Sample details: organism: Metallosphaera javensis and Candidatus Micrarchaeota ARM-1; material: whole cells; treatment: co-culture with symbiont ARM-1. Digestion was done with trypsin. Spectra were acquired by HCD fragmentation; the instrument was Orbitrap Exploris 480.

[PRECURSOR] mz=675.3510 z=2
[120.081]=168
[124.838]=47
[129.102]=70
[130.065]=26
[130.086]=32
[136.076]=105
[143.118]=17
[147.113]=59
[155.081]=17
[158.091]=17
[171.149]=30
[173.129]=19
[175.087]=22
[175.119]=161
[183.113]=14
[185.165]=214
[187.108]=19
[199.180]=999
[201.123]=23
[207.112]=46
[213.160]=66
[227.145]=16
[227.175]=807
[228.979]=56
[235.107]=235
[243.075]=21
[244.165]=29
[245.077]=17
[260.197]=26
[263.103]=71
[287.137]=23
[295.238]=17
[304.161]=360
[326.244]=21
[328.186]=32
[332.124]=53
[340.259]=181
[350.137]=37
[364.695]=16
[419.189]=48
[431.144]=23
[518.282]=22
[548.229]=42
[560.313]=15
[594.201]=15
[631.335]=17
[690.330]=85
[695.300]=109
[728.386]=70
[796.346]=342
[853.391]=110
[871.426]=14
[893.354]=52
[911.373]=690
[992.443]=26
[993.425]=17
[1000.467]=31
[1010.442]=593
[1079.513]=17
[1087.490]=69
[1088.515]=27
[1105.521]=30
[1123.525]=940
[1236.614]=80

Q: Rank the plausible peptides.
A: IILVDTFEDER
Certainty: near certain
Alternatives: none found

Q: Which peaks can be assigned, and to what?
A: {"199.18": "a2", "1123.53": "y9", "227.18": "b2", "911.37": "y7", "1010.44": "y8", "304.16": "y2", "796.35": "y6", "185.17": "LV-CO internal", "340.26": "b3", "120.08": "imm F", "175.12": "y1", "695.30": "y5", "1236.61": "y10", "213.16": "LV internal", "893.35": "y7-H2O", "419.19": "y3", "548.23": "y4", "328.19": "LVD internal", "1105.52": "y9-H2O", "287.14": "y2-NH3", "326.24": "ILV internal", "245.08": "ED internal", "158.09": "y1-NH3"}